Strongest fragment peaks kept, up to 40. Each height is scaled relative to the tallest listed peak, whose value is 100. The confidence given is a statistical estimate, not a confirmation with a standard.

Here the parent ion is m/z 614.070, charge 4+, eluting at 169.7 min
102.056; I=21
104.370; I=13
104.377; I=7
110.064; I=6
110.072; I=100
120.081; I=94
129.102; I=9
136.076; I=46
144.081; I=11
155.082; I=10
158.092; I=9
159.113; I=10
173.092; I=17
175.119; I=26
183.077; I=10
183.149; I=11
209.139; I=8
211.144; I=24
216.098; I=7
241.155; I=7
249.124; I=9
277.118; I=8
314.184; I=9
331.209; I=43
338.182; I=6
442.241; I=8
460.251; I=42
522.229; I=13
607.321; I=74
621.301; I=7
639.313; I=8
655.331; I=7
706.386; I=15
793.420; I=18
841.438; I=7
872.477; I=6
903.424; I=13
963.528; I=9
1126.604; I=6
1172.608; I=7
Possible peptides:
1. EATTHVLTHSLHYGLSVFEGVR	90%
Modified residues: none | Formula: C110H169N31O33 | Calculated mass: 2452.2499 Da | Backbone bonds with an ion: 8 of 21 | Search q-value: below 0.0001 | From protein: Branched-chain-amino-acid aminotransferase (ilvE, A0ABR4RBG7) | Protein positions: 21-42 | Protein's organism: Bordetella bronchiseptica | Observed mass: 2452.251 Da | Residues whose order the peaks leave open: E1-V6, L7-Y13, G14-L15, G20-V21
Ion assignments:
* 110.072 = imm. H
* 120.081 = imm. F
* 607.321 = y(5)
* 136.076 = imm. Y
* 331.209 = y(3)
* 460.251 = y(4)
* 175.119 = y(1)
* 102.056 = a(1)
* 793.420 = y(7)
* 173.092 = a(2)
* 706.386 = y(6)
* 522.229 = b(5)-H2O
* 183.077 = b(2)-H2O
* 963.528 = y(9)
* 249.124 = int. FE-CO
* 158.092 = y(1)-NH3
* 314.184 = y(3)-NH3
* 442.241 = y(4)-H2O
* 277.118 = int. FE
* 639.313 = b(6)
* 1172.608 = b(11)-H2O
* 655.331 = b(12)-H2O 2+
* 621.301 = b(6)-H2O
* 338.182 = int. THV

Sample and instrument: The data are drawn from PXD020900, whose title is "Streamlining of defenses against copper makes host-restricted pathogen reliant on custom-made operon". The origin of the sample is Bordetella bronchiseptica. French press lysis; ultracentrifugation into soluble and insoluble fractions; short SDS-PAGE stacking, one gel slice per sample, in-gel trypsin digestion; nanoLC C18 500 mm, 170 min gradient; Q Exactive HCD top-15 DDA. Sample conditions: material: cells; medium: Stainer-Scholte medium. enzyme=trypsin. For these measurements the instrument was Q Exactive.